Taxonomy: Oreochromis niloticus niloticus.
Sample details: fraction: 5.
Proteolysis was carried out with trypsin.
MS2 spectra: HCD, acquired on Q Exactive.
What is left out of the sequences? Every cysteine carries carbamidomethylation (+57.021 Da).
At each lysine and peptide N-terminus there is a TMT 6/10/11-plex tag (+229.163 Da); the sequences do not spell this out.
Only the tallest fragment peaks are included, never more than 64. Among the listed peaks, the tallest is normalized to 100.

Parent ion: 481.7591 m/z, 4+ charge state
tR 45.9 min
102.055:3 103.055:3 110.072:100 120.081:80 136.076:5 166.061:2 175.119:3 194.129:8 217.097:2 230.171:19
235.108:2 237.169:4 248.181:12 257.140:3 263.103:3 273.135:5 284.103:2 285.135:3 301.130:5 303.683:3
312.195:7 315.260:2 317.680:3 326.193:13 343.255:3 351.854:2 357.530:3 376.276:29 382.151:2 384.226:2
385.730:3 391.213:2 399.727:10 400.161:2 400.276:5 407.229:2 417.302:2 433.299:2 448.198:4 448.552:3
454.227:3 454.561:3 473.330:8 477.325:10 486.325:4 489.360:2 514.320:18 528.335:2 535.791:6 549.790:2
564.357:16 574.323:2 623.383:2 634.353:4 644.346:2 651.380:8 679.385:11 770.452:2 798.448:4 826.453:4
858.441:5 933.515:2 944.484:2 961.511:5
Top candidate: IGNHFYHFDSTK (firm)
Mods: only the fixed ones | Formula: C84[13C]8H132N20[15N]2O23 | Precursor error: +1.5 ppm | Source protein: Hemopexin (hpxa, A0A669C9W7) | Location: 515-526 | Neutral mass: 1923.007 Da | Order not fixed by the main ion series: none
Identified fragments:
110.072 → imm. H
120.081 → imm. F
136.076 → imm. Y
230.171 → whole tag
235.108 → internal FD-CO
257.140 → internal HF-CO
263.103 → internal FD
273.135 → internal YH-CO
285.135 → internal HF
301.130 → internal YH
315.260 → a1
317.680 → b4-NH3++
326.193 → b4++
343.255 → b1
376.276 → y1
391.213 → b5-NH3++
399.727 → b5++
400.161 → internal HFD
400.276 → b2
448.198 → internal HFY
454.227 → b9+++
454.561 → b9+++ isotope
477.325 → y2
486.325 → a3
514.320 → b3
549.790 → b7++
564.357 → y3
623.383 → a4
634.353 → b4-NH3
651.380 → b4
679.385 → y4
770.452 → a5
798.448 → b5
826.453 → y5
933.515 → a6
944.484 → b6-NH3
961.511 → b6